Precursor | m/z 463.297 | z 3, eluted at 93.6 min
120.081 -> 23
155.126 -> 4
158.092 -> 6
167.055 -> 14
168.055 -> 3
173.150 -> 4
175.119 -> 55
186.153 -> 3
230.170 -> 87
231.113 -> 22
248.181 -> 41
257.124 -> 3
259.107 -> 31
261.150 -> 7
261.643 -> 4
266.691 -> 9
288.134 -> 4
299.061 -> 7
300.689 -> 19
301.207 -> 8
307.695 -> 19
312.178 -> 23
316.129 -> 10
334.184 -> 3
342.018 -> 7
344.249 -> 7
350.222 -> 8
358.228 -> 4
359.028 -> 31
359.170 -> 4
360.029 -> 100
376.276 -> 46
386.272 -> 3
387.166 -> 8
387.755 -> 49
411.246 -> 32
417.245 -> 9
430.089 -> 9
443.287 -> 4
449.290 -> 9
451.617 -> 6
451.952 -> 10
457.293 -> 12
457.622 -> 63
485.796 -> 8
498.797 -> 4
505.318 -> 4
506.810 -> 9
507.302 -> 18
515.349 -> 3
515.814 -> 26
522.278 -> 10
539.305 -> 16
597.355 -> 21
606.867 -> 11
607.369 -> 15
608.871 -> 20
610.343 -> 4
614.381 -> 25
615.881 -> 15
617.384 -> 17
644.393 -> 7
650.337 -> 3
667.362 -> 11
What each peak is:
y1 +R: 175.12
y2++ +K[TMT6plex]: 266.69
y4++ +LE: 387.76
b2 +QQ: 257.12
b3 +K[TMT6plex]: 614.38
b3++: 307.70
y1-NH3: 158.09
y2-NH3: 515.35
y3-NH3: 644.39
b3-NH3: 597.36
parent-H2O+++: 457.29
parent-NH3+++: 457.62
cleaved tag: 230.17
Sequences that fit:
1) QQK[TMT6plex]LEK[TMT6plex]R: 50%

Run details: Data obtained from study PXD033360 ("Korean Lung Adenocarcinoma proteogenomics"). The sample was taken from Homo sapiens. Experimental condition: material: lung tissue; clinical group: never-smoker lung adenocarcinoma without EGFR or ALK alteration; extract: tryptic peptides, high-pH reversed-phase fraction, global proteome; fraction: 7. The protease used was trypsin. Measured on Q Exactive (HCD).